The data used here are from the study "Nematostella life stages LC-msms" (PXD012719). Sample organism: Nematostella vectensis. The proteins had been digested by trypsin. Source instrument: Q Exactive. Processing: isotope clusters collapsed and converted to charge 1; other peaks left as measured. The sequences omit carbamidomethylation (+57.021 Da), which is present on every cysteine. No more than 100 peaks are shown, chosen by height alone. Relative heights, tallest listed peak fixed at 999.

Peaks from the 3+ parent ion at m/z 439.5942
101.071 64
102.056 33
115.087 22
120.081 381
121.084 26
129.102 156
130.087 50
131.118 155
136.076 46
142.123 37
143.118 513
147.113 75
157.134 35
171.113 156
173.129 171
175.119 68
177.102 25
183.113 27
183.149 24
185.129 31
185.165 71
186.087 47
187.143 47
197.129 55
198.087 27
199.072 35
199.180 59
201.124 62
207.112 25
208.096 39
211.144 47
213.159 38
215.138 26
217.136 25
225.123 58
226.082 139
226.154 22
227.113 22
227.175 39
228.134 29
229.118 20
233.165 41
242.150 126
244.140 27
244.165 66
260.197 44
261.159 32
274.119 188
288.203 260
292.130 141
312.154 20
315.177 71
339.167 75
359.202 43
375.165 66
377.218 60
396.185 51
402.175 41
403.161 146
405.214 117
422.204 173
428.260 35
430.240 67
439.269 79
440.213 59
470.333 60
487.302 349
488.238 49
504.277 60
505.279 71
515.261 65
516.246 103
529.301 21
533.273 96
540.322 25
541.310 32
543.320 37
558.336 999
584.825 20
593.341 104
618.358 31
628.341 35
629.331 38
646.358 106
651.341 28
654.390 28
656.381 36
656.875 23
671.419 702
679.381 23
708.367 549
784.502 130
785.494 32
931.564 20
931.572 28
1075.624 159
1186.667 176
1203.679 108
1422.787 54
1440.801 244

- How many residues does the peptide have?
  The peptide has 12 residues.

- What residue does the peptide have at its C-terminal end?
  Lysine, K.

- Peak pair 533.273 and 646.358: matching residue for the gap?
  Difference 113.085, in line with leucine or isoleucine (L/I) (residue mass 113.084).

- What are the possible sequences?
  {"IQGSFLLASRPK": 0.99}

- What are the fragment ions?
  y1 at 147.113, y2 at 244.165, y4 at 487.302, y5 at 558.336, y6 at 671.419, y7 at 784.502, y8 at 931.572, y10 at 1075.624, y11 at 1203.679, b2 at 242.150, b5 at 533.273, b6 at 646.358, y1-H2O at 129.102, y1-NH3 at 130.087, y2-H2O at 226.154, y5-H2O at 540.322, y5-NH3 at 541.310, y6-NH3 at 654.390, y11-NH3 at 1186.667, y11-H2O^2+ at 593.341, b2-NH3 at 225.123, b5-H2O at 515.261, b5-NH3 at 516.246, b6-H2O at 628.341, b6-NH3 at 629.331, a5 at 505.279, a6 at 618.358, internal LA-CO at 157.134, internal LA at 185.129, internal QG at 186.087, internal LL-CO at 199.180, internal LL at 227.175, internal FL-CO at 233.165, internal SR at 244.140, internal FL at 261.159, internal GSF-H2O at 274.119, internal GSF at 292.130, internal ASR at 315.177, internal GSFL at 405.214, internal LASR at 428.260, Q immonium at 101.071, F immonium at 120.081, F immonium isotope at 121.084

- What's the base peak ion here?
  At m/z 558.336 the ion is y5, which denotes the last 5 residues (ASRPK), charge 1+.

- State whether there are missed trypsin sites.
  Zero missed sites.

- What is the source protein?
  C-CAP/cofactor C-like domain-containing protein (NEMVEDRAFT_v1g242688, A7S3Z2), residues 9 to 20.